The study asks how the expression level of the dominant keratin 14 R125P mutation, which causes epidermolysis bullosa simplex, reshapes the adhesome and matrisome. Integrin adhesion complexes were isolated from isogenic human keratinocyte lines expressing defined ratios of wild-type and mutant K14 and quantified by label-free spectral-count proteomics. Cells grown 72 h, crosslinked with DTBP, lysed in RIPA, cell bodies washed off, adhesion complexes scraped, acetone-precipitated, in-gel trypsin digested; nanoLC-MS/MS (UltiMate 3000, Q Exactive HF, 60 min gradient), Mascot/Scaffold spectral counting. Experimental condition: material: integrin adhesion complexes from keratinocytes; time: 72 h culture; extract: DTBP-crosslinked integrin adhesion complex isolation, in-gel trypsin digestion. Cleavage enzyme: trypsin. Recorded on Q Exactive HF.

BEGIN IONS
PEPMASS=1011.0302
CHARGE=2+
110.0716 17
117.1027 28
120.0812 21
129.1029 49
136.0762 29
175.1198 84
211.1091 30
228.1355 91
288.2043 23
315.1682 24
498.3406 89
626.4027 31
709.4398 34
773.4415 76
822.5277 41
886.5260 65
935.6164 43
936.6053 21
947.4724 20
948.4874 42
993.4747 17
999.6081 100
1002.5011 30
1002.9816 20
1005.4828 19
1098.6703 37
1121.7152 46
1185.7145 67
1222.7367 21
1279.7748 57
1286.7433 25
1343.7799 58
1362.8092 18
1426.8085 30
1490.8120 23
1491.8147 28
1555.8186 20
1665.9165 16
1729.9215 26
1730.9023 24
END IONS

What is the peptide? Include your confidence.
VQSSEM[+15.9949]GTSVLIM[+15.9949]QPILR
Match probability: 99%

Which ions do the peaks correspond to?
y8	999.6081
b2	228.1355
y4	498.3406
y1	175.1198
y6	773.4415
y10	1185.7145
y7	886.5260
y12	1343.7799
y12-CH4SO	1279.7748
y10-CH4SO	1121.7152
y7-CH4SO	822.5277
y9	1098.6703
y6-CH4SO	709.4398
y5	626.4027
y13-CH4SO	1426.8085
b2-NH3	211.1091
y13 isotope	1491.8147
y16-CH4SO	1729.9215
y11	1286.7433
b3	315.1682
y13	1490.8120
y2	288.2043

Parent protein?
Inositol 1,4,5-trisphosphate-gated calcium channel ITPR3 (ITPR3, Q14573), residues 1858 to 1875.

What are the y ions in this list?
y1, y2, y4, y5, y6, y7, y8, y9, y10, y11, y12 and y13.